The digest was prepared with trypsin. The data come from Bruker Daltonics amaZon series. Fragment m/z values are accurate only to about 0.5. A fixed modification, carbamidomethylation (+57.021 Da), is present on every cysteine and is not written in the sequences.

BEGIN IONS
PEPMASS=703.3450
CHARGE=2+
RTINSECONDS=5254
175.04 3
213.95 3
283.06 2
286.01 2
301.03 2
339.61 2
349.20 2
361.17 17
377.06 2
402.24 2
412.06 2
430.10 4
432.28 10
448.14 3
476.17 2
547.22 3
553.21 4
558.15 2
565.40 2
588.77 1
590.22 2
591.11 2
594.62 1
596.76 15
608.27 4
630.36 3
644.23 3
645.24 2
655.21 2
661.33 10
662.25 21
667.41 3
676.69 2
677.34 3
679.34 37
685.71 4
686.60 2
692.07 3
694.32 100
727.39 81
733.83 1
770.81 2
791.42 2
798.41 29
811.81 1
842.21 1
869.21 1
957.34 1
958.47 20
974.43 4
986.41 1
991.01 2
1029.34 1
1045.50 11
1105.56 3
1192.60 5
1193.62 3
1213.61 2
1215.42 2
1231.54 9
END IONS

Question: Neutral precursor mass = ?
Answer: 1404.675 Da, found by subtracting 1.00728 from the m/z and multiplying the difference by 2.

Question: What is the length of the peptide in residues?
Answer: 12 amino acid residues.

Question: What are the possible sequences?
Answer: VNSFCAPPTAWR, 99%

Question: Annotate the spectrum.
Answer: y1 = 175.04, y2 = 361.17, b4-H2O = 430.10, y3 = 432.28, b4 = 448.14, y9++ = 553.21, b5-H2O = 590.22, y10++ = 596.76, b5 = 608.27, y5 = 630.36, b6-H2O = 661.33, b6-NH3 = 662.25, b6 = 679.34, p-H2O++ = 694.32, y6 = 727.39, y7 = 798.41, y8 = 958.47, b9 = 974.43, b10 = 1045.50, y9 = 1105.56, y10 = 1192.60, y10 isotope = 1193.62, b11 = 1231.54